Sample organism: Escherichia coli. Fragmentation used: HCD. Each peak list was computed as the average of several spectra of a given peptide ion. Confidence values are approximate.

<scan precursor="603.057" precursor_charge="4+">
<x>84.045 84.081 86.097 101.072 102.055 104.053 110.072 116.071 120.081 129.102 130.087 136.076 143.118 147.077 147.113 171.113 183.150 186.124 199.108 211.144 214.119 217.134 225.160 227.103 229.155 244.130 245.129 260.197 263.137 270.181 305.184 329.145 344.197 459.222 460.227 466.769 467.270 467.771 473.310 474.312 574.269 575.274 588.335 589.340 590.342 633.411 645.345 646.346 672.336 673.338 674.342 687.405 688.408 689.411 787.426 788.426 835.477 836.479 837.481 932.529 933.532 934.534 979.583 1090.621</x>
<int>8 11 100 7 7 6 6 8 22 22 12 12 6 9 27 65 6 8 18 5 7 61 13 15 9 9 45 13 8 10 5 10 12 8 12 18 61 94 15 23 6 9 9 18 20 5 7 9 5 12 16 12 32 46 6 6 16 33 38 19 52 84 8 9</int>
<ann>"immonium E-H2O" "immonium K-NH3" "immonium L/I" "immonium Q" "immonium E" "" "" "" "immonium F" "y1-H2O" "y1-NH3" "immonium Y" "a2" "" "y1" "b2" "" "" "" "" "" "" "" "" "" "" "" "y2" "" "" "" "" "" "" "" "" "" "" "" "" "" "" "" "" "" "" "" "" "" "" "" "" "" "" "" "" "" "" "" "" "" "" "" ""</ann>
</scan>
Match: IGRDNEIYQFASIGEVNQDLK
Confidence in the match: low